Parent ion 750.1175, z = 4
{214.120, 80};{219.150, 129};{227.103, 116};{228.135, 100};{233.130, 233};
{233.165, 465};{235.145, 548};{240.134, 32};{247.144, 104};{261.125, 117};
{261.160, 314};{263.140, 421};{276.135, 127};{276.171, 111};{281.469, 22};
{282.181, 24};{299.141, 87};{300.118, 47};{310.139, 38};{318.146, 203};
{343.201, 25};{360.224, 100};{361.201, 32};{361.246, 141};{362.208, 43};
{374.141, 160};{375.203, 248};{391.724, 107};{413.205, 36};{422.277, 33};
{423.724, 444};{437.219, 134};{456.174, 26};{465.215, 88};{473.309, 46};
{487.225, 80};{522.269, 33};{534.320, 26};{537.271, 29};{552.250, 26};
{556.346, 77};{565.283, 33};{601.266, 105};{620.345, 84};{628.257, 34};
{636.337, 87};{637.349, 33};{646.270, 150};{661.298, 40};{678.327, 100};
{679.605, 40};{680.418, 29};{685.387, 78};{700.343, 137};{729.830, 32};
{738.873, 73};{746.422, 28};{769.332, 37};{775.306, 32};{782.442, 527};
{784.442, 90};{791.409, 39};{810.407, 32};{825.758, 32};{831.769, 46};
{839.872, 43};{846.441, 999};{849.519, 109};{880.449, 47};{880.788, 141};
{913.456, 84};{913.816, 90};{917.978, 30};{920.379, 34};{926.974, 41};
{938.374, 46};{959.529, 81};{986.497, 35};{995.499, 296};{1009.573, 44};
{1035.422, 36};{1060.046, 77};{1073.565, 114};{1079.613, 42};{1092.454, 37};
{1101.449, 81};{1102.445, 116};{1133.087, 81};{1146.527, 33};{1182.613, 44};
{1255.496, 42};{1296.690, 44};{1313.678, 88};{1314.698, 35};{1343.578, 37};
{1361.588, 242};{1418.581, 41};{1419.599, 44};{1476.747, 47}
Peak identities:
- y3, 360.22
- y4, 473.31
- y5, 620.35
- y6²⁺, 375.20
- y7, 846.44
- y7²⁺, 423.72
- y8, 959.53
- y9, 1073.57
- y16²⁺, 926.97
- b2, 261.16
- b11, 1361.59
- b12²⁺, 729.83
- b14²⁺, 839.87
- y3-NH3, 343.20
- y5-CH4SO, 556.35
- y6-CH4SO, 685.39
- y7-CH4SO, 782.44
- y7-CH4SO²⁺, 391.72
- y9-CH4SO, 1009.57
- y14-NH3²⁺, 810.41
- b11-H2O, 1343.58
- a2, 233.17
- int(PYG), 318.15
- int(PEM(+15.99)), 374.14
- int(YYE), 456.17
- int(PYGF), 465.22
- int(LPEM(+15.99)), 487.23
- int(PEM(+15.99)IN), 601.27
- int(PYGFVN), 678.33
Putative IDs:
1. LFYYEKEGDSEPYGFVNLPEM(+15.99)INVK	confident, 99%
Chemical formula: C139H201N29O43S; Calculated mass: 2996.4154 Da; Explained intensity: 47%; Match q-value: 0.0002; From protein: PH domain-containing protein DDB_G0275795 (DDB_G0275795, Q1ZXL0); Protein positions: 155-179; Observed mass: 2996.441 Da; Order not shown by the fragments: L1-F2, Y3-D9, S10-E11, Y13-G14, F15-V16, N23-K25

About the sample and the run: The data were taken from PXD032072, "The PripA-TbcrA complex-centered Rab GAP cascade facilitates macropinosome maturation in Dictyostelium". This one is from Dictyostelium discoideum. Enzymatic digestion was performed using trypsin. Instrument and fragmentation method: Q Exactive, HCD.